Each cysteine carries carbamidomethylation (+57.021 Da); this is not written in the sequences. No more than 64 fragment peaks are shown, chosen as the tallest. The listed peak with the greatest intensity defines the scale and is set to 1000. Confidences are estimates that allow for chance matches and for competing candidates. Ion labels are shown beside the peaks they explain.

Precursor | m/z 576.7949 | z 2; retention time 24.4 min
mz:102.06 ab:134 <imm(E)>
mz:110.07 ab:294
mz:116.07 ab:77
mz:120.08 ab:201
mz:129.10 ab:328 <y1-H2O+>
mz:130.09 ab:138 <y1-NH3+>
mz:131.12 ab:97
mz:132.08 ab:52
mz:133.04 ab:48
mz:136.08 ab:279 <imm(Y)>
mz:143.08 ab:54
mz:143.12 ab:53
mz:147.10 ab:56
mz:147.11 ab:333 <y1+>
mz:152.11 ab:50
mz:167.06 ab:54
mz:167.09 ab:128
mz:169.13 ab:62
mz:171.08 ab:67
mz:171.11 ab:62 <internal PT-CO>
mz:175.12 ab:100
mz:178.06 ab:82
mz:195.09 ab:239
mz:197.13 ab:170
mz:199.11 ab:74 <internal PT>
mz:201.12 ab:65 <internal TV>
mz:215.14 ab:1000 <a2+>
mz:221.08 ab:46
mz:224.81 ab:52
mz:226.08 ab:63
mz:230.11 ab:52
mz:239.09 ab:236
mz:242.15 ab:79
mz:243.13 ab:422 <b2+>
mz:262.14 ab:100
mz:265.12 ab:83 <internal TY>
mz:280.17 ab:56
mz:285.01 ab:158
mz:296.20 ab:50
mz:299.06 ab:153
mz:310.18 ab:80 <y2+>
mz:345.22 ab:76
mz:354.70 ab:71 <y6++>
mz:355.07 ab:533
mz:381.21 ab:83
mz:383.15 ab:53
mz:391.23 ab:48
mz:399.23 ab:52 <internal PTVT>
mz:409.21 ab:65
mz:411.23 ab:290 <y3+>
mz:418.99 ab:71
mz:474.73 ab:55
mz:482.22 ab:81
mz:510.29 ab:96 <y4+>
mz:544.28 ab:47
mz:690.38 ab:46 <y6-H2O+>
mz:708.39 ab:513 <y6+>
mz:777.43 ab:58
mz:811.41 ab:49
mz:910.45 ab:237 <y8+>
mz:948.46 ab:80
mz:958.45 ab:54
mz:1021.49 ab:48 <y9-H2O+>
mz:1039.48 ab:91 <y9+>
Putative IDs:
1. LESDPTVTYK: confident
Modified residues: none
Calculated monoisotopic mass: 1151.5710 Da
Precursor error: +3.7 ppm
Intensity explained: 51%
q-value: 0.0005
Taxon: Chlamydomonas reinhardtii
Observed mass: 1151.575 Da
Residues whose order the peaks leave open: S3-D4, P5-T6

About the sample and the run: This one is from Chlamydomonas reinhardtii. Sample conditions: strain: 21gr (CC-1690, mt+); genotype: wild type; material: cilia. Proteins were digested with trypsin. Fragmentation was carried out by HCD, with Q Exactive HF as the instrument.